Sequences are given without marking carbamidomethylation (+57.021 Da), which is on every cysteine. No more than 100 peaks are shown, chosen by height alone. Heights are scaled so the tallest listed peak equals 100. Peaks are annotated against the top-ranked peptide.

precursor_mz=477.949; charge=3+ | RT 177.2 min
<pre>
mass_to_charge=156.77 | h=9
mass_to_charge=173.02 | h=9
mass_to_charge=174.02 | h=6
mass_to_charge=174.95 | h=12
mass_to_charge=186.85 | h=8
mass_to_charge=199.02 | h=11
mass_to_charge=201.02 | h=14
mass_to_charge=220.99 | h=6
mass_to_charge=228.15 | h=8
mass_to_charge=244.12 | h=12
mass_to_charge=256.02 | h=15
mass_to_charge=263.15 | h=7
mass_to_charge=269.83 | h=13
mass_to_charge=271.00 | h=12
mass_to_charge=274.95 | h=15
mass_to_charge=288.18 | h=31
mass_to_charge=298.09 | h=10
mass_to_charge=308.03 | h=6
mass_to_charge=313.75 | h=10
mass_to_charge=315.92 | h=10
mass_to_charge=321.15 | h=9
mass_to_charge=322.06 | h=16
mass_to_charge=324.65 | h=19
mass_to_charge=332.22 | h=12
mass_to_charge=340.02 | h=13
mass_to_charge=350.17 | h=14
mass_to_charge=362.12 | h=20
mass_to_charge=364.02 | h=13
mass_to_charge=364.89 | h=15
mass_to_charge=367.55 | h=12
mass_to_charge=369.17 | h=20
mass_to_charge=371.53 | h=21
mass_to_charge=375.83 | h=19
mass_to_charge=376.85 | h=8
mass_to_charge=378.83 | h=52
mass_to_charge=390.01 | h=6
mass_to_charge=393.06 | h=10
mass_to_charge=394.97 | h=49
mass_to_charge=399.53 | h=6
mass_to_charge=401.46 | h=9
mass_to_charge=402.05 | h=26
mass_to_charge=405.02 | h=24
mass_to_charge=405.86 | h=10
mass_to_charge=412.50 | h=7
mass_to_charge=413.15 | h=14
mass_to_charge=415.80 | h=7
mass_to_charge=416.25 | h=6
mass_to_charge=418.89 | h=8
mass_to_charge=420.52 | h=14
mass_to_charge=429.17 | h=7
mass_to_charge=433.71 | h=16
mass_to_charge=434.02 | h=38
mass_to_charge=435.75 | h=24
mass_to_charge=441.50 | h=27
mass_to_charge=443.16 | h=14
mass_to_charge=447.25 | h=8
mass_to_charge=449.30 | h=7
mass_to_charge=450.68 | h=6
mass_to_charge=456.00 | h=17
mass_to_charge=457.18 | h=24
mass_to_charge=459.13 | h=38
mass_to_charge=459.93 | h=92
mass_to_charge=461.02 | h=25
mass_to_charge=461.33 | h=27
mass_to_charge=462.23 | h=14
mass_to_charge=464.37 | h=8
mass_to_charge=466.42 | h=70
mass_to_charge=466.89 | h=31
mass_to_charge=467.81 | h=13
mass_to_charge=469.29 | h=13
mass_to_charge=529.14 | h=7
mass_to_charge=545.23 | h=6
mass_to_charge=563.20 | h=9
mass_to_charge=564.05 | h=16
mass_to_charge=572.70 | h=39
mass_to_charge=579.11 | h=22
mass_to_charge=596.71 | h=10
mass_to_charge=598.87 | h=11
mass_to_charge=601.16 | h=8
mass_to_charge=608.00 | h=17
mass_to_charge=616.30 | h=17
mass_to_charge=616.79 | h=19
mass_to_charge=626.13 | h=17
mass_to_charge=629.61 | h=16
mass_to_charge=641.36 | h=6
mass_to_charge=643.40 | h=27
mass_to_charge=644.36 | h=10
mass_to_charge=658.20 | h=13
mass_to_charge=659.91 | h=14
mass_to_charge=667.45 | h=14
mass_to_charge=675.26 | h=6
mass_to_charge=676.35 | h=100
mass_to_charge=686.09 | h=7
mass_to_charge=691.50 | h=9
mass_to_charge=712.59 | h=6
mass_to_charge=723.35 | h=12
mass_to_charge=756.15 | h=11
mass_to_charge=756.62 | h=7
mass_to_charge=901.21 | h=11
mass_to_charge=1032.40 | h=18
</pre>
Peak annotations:
y1 174.95
y3 401.46
y5 643.40
y6 756.62
y6(2+) 378.83
y10(2+) 616.30
b4 416.25
b5 563.20
b6 676.35
b7(2+) 394.97
b11(2+) 629.61
b5-18 545.23
y2 or b3 288.18
y9(2+) or b10(2+) 572.70
y5 13C 644.36
Leading candidate: VTSQFILNQLLR 0.99
Modifications: none; Intensity explained: 23%; Protein match: Uncharacterized protein YphG (yphG, P76585); Organism: Escherichia coli; Observed mass: 1430.825 Da

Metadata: Sample organism: Escherichia coli. Experimental condition: material: cells. Digestion enzyme: trypsin. Spectrometer: LTQ Orbitrap Elite. Fragment tolerance: 0.5 m/z.